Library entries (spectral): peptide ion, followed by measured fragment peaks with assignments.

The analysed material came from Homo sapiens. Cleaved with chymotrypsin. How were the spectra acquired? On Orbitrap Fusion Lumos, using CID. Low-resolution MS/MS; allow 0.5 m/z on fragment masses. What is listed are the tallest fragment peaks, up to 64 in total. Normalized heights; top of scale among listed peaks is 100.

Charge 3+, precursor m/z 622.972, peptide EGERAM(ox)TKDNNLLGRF
379.27: I = 8.2 [y3]
380.31: I = 2.3 [y3 isotope]
442.48: I = 2.6
476.79: I = 2.7
485.90: I = 1.9
492.36: I = 20.6 [y4]
493.35: I = 5.6 [y4 isotope]
508.95: I = 6.2
518.07: I = 8.1 [b9++ or y13+++]
525.34: I = 2.8 [b5-H2O]
531.35: I = 1.9
539.13: I = 2.3
540.39: I = 3.9
541.22: I = 3.3
543.17: I = 2.3
546.96: I = 4.8
547.92: I = 2.2
549.40: I = 9.3
552.95: I = 6.6
556.63: I = 4.4
557.57: I = 2.5
558.89: I = 7.7
562.52: I = 3.3
565.75: I = 2.3
566.69: I = 2.5
568.39: I = 14.8 [b15+++]
574.23: I = 15.9
575.15: I = 2.9
580.01: I = 8.6 [y15+++]
580.71: I = 11.6
582.48: I = 2.3
587.41: I = 2.7 [y5-H2O]
590.09: I = 5.5
590.89: I = 5.0
591.71: I = 3.0
596.13: I = 44.9
600.33: I = 2.1
602.03: I = 100.0
604.40: I = 4.2
605.43: I = 15.3 [y5]
606.33: I = 6.6 [y5 isotope]
608.57: I = 2.0
611.57: I = 11.0
613.51: I = 3.0
614.58: I = 3.6
617.24: I = 13.9 [prec-H2O+++]
662.53: I = 2.1
670.71: I = 2.0
671.42: I = 2.4
672.28: I = 3.1 [b6-H2O]
679.67: I = 2.7
688.58: I = 2.0
690.41: I = 2.4 [b6]
719.47: I = 5.6 [y6]
720.47: I = 2.1 [y6 isotope]
727.51: I = 2.0
773.35: I = 3.2
791.38: I = 2.2 [b7]
833.53: I = 6.9 [y7]
834.54: I = 4.1 [y7 isotope]
912.49: I = 2.0
948.53: I = 7.4 [y8]
949.48: I = 3.9 [y8 isotope]
1026.52: I = 2.0
Estimated confidence: 99%

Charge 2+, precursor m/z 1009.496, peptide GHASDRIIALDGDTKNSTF
697.41: I = 17.9 [y6]
726.38: I = 11.1
730.40: I = 12.7
812.34: I = 10.0 [y7]
823.71: I = 11.5
824.51: I = 11.0
826.44: I = 10.6
827.44: I = 21.2
829.48: I = 30.9
833.31: I = 9.9
843.42: I = 14.3
844.48: I = 16.8
850.45: I = 24.3 [b8]
851.49: I = 9.3 [b8 isotope]
861.49: I = 16.8
869.48: I = 25.5 [y8]
877.45: I = 12.1
878.43: I = 10.7
879.51: I = 9.4
893.84: I = 9.6
894.57: I = 9.1
896.47: I = 10.8
909.76: I = 10.2
912.36: I = 15.1
917.67: I = 9.7
918.74: I = 23.2
919.62: I = 8.3
921.59: I = 10.6 [b9]
927.32: I = 15.4
928.40: I = 9.4
943.71: I = 21.6
944.55: I = 15.9
945.55: I = 10.3
946.53: I = 10.3
965.56: I = 9.4
967.76: I = 13.9
968.67: I = 16.1
973.57: I = 9.2
974.47: I = 10.4
976.42: I = 20.8
977.33: I = 87.2
978.25: I = 35.2
980.59: I = 15.0
983.13: I = 8.4
984.37: I = 10.0 [y9]
989.51: I = 22.9
990.65: I = 37.9
991.63: I = 100.0
992.56: I = 53.7
993.49: I = 21.9
999.90: I = 35.0
1000.77: I = 61.4 [prec-H2O++]
1001.61: I = 10.1
1011.52: I = 8.8
1028.58: I = 23.1
1029.55: I = 10.6
1034.62: I = 15.5 [b10]
1149.62: I = 48.9 [b11]
1150.60: I = 23.0
1168.60: I = 9.9 [y11]
1321.68: I = 27.3 [b13]
1322.70: I = 14.1 [b13 isotope]
1698.87: I = 11.0
1699.89: I = 9.6
Estimated confidence: 99%

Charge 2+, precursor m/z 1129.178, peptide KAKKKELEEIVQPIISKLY
510.37: I = 5.4 [y4]
539.40: I = 7.4
652.52: I = 8.4
818.27: I = 7.4
826.68: I = 5.7 [b7]
833.53: I = 30.8 [y7]
834.56: I = 9.8 [y7 isotope]
865.83: I = 5.7
874.55: I = 8.8 [b15++]
875.25: I = 11.2
918.27: I = 11.4 [b16++]
921.48: I = 6.2
922.49: I = 9.8
923.48: I = 6.1
944.63: I = 14.1 [y8-NH3]
945.58: I = 6.7 [y8-NH3 isotope]
955.70: I = 13.2 [b8]
956.63: I = 6.6 [b8 isotope]
974.60: I = 6.2
982.44: I = 27.7 [b17++]
983.62: I = 5.4
997.65: I = 7.1
1019.73: I = 7.1
1020.88: I = 9.7 [y17-H2O++]
1021.81: I = 5.6
1029.95: I = 63.4 [y17++]
1030.90: I = 15.9
1035.57: I = 5.6
1037.89: I = 7.7
1038.89: I = 100.0 [b18++]
1039.75: I = 15.3
1047.86: I = 6.2
1060.72: I = 10.1 [y9]
1062.90: I = 5.8
1065.11: I = 5.5 [y18++]
1065.79: I = 7.5
1084.74: I = 12.6 [b9]
1085.66: I = 8.8 [b9 isotope]
1101.60: I = 5.7
1106.94: I = 7.7
1110.70: I = 20.1
1111.67: I = 23.6
1112.61: I = 6.6
1119.96: I = 7.8
1120.79: I = 7.7
1173.77: I = 7.3 [y10]
1197.78: I = 14.2 [b10]
1198.76: I = 8.4 [b10 isotope]
1248.94: I = 10.9
1249.92: I = 6.5
1296.85: I = 30.7 [b11]
1297.79: I = 18.2 [b11 isotope]
1302.84: I = 8.2 [y11]
1303.91: I = 5.8 [y11 isotope]
1407.88: I = 5.6 [b12-NH3]
1424.87: I = 53.0 [b12]
1425.89: I = 33.8 [b12 isotope]
1426.89: I = 7.4
1431.83: I = 5.6 [y12]
1544.91: I = 5.5 [y13]
1635.00: I = 8.5 [b14]
1635.98: I = 7.1 [b14 isotope]
1748.07: I = 11.1 [b15]
1749.12: I = 10.1 [b15 isotope]
Estimated confidence: 99%

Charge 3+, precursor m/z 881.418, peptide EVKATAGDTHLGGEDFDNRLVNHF
410.34: I = 7.2 [b4-H2O]
417.32: I = 5.0 [y3]
450.48: I = 10.2 [y7++ or b14-H2O+++]
581.63: I = 14.9
582.53: I = 4.7
700.47: I = 5.5
716.52: I = 4.4
732.55: I = 6.7
750.68: I = 5.5
754.47: I = 10.3 [b8-H2O]
755.47: I = 4.2 [b8-H2O isotope]
760.64: I = 9.6 [y13++]
763.01: I = 9.8 [y21+++]
772.52: I = 4.9 [b8]
799.76: I = 9.0
805.95: I = 54.8
811.48: I = 22.6
814.83: I = 7.0 [b16++]
815.66: I = 4.8
817.56: I = 13.6
820.64: I = 32.6
821.32: I = 22.6
826.69: I = 29.6 [b23+++]
827.40: I = 13.1
832.91: I = 13.0
838.41: I = 9.9
839.13: I = 31.8
853.59: I = 6.8
854.67: I = 6.7
855.62: I = 5.0
860.53: I = 8.8
861.40: I = 4.4
863.66: I = 35.8 [b17-H2O++]
864.56: I = 21.2
870.12: I = 100.0
871.69: I = 5.6
872.55: I = 7.2 [b17++]
873.38: I = 4.2
899.56: I = 10.9 [y7]
900.55: I = 5.7 [y7 isotope]
928.17: I = 4.7
936.30: I = 45.2 [y16++]
937.20: I = 14.4
993.74: I = 6.9 [y17++]
1014.35: I = 5.1 [y8]
1022.28: I = 36.4 [y18++]
1023.19: I = 14.6
1057.80: I = 31.4 [y19++]
1058.66: I = 12.9
1099.85: I = 9.7
1104.82: I = 20.1 [b21-H2O++]
1105.71: I = 13.8
1108.33: I = 54.7 [y20++]
1109.22: I = 24.4
1113.81: I = 13.8 [b21++]
1114.74: I = 6.1
1134.93: I = 7.5
1135.75: I = 6.3
1143.90: I = 43.9 [y21++]
1144.70: I = 22.5
1161.83: I = 26.6 [b22-H2O++ or y9]
1162.68: I = 18.4
1170.84: I = 9.7 [b22++]
1207.85: I = 6.5 [y22++]
Estimated confidence: 99%